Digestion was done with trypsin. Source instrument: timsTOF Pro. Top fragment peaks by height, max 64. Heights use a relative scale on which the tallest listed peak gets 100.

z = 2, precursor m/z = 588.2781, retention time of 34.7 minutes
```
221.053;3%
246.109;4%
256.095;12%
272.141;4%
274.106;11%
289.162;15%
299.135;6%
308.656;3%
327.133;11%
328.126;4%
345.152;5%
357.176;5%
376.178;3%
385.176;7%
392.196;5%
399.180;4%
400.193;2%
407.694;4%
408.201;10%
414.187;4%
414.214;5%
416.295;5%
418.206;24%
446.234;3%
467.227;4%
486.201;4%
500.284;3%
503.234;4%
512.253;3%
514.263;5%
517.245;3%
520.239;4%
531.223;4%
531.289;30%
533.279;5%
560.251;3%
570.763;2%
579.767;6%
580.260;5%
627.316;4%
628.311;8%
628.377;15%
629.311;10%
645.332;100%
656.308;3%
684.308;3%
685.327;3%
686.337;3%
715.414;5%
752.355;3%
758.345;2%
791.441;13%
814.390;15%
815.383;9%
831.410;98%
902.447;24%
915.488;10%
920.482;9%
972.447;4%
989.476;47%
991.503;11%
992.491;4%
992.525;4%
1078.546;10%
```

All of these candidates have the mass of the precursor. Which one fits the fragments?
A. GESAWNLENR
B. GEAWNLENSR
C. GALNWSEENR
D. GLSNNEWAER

GESAWNLENR, choice A. The matched b and y ions number 10 for A, 1 for B, 4 for C and 0 for D.

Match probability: 0.99
Matched peaks: y2 289.162, y3 418.206, y4 531.289, y5 645.332, y6 831.410, y7 902.447, y8 989.476, b3 274.106, b5 531.223, b7 758.345, y3-H2O 400.193, y4-NH3 514.263, y5-H2O 627.316, y5-NH3 628.311, y6-NH3 814.390, y6-NH3^2 407.694, y8-NH3 972.447, b3-H2O 256.095, b4-H2O 327.133, a3 246.109, prec-NH3^2 579.767, internal-NLE 357.176, internal-WNL 414.214